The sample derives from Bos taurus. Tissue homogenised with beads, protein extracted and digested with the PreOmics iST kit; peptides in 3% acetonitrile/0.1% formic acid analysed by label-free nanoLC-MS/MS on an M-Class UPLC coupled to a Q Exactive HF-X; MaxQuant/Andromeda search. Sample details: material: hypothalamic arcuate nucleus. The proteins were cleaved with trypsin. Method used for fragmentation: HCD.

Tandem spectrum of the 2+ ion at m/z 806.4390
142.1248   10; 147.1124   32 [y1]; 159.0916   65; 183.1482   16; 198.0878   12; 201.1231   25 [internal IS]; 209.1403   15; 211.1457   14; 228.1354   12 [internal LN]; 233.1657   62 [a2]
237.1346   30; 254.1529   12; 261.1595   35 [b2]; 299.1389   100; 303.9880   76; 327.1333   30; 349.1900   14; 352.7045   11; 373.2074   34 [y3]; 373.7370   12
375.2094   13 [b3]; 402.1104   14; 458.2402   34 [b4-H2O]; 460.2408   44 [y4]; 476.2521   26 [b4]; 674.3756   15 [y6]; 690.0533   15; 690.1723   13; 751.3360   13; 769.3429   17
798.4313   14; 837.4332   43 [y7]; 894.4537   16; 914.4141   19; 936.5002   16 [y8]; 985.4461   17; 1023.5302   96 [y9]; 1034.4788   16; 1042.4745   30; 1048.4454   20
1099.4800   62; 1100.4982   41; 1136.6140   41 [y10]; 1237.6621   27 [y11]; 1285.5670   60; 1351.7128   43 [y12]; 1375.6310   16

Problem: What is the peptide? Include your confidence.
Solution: FLNTISVYTLSPEK [confident, 99%]
Further peaks fit a co-eluting peptide: YYWGGAYTWDMAK (2+), giving b2 327.1333, y3 349.1900, y8 985.4461, y10 1099.4800, y11 1285.5670